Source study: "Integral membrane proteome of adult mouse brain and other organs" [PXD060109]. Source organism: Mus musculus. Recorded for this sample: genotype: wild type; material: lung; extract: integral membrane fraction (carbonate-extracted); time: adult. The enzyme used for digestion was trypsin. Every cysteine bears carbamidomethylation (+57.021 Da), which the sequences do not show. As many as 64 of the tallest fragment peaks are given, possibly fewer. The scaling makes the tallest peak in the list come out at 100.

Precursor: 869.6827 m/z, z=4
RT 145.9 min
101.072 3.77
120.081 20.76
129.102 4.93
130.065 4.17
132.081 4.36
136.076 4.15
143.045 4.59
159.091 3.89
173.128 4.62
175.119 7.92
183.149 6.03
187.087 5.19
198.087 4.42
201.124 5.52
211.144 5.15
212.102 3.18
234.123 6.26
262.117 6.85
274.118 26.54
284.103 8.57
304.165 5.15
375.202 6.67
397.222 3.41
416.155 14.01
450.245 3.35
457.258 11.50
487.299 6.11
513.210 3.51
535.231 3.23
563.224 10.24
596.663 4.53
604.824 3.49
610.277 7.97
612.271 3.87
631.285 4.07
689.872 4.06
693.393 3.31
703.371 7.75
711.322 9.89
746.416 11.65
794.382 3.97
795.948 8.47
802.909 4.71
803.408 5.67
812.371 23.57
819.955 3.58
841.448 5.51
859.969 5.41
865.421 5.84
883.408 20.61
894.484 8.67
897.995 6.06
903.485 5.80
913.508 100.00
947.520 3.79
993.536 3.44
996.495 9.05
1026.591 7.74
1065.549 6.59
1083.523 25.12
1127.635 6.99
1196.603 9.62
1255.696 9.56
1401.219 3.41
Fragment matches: 175.119 (y(1) +R) | 450.245 (y(3) +FQ) | 610.277 (y(4) +C) | 711.322 (y(5) +T) | 812.371 (y(6) +T) | 883.408 (y(7) +A) | 996.495 (y(8) +L) | 1083.523 (y(9) +S) | 1196.603 (y(10) +I) | 416.155 (b(3) +DWN) | 563.224 (b(4) +F) | 284.103 (b(2)-H2O) | 274.118 (a(2)) | 535.231 (a(4)) | 865.421 (prec-NH3++++) | 375.202 (internal NFL) | 397.222 (internal PLW) | 513.210 (internal PWDN) | 101.072 (immonium Q) | 120.081 (immonium F) | 159.091 (immonium W)
Shortlist:
#1 DWNFLPLWMHSLKPWDNVISLATTCFQR	fairly confident
Chemical formula: C162H235N41O41S2; Calculated monoisotopic mass: 3474.7006 Da; Precursor mass error: +0.3 ppm; Share of listed intensity explained: 40%; Cleavages seen: 11 of 27; Protein's organism: Mus musculus; Stretches of unproven order: D1-N3, L5-V18, F26-Q27